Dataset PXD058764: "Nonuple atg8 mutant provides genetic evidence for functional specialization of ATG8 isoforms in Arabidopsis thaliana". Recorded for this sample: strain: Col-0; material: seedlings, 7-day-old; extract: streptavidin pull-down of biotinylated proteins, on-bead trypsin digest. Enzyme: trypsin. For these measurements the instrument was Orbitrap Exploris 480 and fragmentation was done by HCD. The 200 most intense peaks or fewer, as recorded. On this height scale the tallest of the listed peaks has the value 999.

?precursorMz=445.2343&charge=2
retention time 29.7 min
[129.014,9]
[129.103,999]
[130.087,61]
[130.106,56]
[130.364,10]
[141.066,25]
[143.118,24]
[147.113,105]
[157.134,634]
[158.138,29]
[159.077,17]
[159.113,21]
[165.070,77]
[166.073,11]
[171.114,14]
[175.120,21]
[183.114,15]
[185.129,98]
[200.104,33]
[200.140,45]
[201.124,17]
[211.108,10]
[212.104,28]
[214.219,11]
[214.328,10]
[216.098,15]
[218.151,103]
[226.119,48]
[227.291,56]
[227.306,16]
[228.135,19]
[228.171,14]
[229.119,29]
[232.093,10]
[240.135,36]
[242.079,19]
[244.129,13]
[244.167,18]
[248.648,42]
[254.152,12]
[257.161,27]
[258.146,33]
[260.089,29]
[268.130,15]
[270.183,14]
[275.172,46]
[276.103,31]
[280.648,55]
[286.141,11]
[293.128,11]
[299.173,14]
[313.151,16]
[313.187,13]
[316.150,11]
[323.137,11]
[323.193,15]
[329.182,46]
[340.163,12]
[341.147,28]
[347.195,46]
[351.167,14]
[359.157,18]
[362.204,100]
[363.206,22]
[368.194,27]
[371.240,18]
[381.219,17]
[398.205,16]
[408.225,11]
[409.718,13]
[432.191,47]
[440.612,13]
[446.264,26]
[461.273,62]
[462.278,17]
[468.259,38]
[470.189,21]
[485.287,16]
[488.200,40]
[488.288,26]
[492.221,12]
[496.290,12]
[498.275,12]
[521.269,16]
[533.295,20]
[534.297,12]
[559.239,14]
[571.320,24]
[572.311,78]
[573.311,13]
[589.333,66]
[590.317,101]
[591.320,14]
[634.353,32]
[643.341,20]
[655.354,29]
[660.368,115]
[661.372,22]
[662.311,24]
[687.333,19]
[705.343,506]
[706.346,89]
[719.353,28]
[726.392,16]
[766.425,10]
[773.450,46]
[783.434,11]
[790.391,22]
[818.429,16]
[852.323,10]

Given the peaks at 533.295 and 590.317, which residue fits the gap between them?
The step is 57.022; glycine (G) has residue mass 57.021 and matches it.

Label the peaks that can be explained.
m/z 147.113: y1
m/z 218.151: y2
m/z 347.195: y3
m/z 533.295: y5
m/z 590.317: y6
m/z 705.343: y7
m/z 818.429: y8
m/z 409.718: y8(2+)
m/z 185.129: b2
m/z 129.103: y1-H2O
m/z 130.087: y1-NH3
m/z 200.140: y2-H2O
m/z 201.124: y2-NH3
m/z 329.182: y3-H2O
m/z 258.146: y5-H2O(2+)
m/z 572.311: y6-H2O
m/z 687.333: y7-H2O
m/z 157.134: a2
m/z 226.119: int(GSV-H2O)
m/z 242.079: int(DGS-H2O)
m/z 244.129: int(GSV)
m/z 260.089: int(DGS)
m/z 286.141: int(IDG)
m/z 316.150: int(SVE)
m/z 359.157: int(DGSV)
m/z 130.106: y1-H2O isotope
m/z 158.138: a2 isotope
m/z 534.297: y5 isotope
m/z 573.311: y6-H2O isotope
m/z 591.320: y6 isotope
m/z 706.346: y7 isotope

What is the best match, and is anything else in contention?
AIDGSVEAK, probability 0.99

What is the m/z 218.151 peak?
m/z 218.151, ion y2, the last 2 residues (AK), charge 1+.